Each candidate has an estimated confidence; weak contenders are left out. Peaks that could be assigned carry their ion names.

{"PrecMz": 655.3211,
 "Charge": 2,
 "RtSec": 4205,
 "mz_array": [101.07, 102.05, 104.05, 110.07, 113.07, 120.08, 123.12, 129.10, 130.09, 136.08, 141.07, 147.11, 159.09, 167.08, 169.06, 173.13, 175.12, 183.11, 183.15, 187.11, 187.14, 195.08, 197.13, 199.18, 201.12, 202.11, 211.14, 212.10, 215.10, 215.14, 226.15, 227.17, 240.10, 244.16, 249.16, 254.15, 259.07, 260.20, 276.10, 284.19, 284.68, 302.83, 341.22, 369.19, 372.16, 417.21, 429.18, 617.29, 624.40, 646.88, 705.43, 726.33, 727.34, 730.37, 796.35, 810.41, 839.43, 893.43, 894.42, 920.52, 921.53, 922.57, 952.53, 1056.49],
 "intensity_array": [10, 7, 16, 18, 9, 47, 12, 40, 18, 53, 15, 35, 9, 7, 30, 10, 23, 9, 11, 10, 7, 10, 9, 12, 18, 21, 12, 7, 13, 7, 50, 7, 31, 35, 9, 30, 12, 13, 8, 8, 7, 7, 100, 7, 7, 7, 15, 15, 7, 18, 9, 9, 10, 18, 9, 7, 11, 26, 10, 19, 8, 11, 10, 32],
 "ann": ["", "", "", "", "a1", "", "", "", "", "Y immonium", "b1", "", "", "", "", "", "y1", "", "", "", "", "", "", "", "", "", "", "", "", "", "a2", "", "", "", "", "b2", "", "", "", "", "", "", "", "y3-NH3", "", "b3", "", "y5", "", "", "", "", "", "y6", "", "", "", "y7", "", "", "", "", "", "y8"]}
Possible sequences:
1) (+26)-NIYYLC(cam)APNR, probability 0.85
Calculated mass: 1308.6285 Da
Mass error: -0.6 ppm
Bonds covered: 6 of 9
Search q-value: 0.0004
Neutral mass: 1308.628 Da
Order not fixed by the main ion series: C6-N9

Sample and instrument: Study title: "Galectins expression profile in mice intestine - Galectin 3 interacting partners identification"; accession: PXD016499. The specimen is from Mus musculus. Experimental condition: strain: C57BL/6; material: jejunum enterocytes. The digestion used trypsin. Fragmentation used: HCD.